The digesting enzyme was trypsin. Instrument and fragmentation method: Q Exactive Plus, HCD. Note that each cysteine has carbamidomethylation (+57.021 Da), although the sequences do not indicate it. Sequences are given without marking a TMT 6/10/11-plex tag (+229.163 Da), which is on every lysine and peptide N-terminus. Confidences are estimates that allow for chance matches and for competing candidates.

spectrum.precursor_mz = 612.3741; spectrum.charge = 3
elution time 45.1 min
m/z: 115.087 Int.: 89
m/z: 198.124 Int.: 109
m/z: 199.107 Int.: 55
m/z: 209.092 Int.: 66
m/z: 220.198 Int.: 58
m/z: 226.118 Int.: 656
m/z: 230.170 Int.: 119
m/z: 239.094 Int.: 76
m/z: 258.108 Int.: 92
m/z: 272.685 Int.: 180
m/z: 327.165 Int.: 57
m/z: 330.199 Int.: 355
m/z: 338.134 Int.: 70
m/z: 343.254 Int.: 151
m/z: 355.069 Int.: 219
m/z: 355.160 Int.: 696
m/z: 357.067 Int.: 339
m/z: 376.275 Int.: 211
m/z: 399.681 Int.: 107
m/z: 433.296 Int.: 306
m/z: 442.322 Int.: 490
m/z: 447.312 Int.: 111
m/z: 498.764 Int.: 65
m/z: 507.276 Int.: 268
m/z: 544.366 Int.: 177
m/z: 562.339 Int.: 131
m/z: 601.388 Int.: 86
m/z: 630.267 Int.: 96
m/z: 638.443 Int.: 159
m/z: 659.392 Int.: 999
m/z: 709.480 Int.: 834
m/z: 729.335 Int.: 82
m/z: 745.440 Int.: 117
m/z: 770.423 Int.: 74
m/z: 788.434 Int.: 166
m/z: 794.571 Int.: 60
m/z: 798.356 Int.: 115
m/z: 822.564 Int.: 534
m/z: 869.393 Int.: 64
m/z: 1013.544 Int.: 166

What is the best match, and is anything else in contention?
1. IVPVAIPQEPEGK: 0.99

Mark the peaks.
198.124 int PQ-28, 226.118 int PQ, 230.170 cleaved tag, 258.108 int QE, 330.199 y4^2, 343.254 b1, 355.160 int PQE, 376.275 y1, 433.296 y2, 442.322 b2, 498.764 y7-17^2, 507.276 y7^2, 562.339 y3, 638.443 b4, 659.392 y4, 709.480 b5, 770.423 y5-18, 788.434 y5, 794.571 a6, 822.564 b6, 1013.544 y7

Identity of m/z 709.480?
m/z: 709.480 | Ion: b5 | Description: the first 5 residues (IVPVA), charge 1+

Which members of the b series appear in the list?
b1, b2, b4, b5 and b6.

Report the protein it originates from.
SWIM-type domain-containing protein (E8L03_17880, A0ABX6NM20), residues 98 to 110.

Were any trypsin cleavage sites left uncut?
No.